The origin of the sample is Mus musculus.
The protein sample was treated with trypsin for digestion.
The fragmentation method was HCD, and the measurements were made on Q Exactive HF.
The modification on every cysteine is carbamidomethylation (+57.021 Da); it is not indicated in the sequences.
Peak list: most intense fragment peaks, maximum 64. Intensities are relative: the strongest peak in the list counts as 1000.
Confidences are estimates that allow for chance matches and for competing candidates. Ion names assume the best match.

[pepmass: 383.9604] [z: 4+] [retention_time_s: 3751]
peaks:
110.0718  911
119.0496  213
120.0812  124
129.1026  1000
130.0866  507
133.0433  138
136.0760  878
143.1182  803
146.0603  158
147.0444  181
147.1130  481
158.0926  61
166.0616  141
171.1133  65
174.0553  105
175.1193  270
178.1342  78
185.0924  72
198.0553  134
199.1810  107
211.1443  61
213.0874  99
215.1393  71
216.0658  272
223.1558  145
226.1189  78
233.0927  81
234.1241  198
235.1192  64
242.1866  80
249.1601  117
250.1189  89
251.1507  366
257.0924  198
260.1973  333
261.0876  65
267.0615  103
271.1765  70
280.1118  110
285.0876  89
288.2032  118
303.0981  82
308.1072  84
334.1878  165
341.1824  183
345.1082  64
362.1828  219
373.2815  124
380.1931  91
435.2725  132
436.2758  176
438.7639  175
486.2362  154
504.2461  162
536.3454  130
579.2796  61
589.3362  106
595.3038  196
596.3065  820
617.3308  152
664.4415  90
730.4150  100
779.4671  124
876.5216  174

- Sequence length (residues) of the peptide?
  Its length is 12 residues.

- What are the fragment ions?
  147.1130 (y1 +K) | 260.1973 (y2 +L) | 373.2815 (y3 +I) | 536.3454 (y4 +Y) | 664.4415 (y5 +K) | 779.4671 (y6 +D) | 876.5216 (y7 +P) | 438.7639 (y7++) | 129.1026 (y1-H2O) | 130.0866 (y1-NH3) | 242.1866 (y2-H2O) | 261.0876 (b2-NH3) | 250.1189 (a2) | 341.1824 (PDK internal) | 362.1828 (ELH-H2O internal) | 380.1931 (ELH internal) | 504.2461 (PDKY internal) | 617.3308 (PDKYI internal) | 730.4150 (PDKYIL internal) | 110.0718 (immonium H) | 136.0760 (immonium Y)

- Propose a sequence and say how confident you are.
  {"NYELHPDKYILK": "confident"}

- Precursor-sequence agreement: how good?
  Against the calculated m/z of 383.9581, the error is +5.9 ppm.

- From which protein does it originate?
  Cathepsin D (Ctsd, P18242), residues 344 to 355; the same sequence is also encoded elsewhere (other genes: 1).

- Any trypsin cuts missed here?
  Missed cleavages: 1; C-terminal to K8.

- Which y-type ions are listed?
  y1, y2, y3, y4, y5, y6 and y7.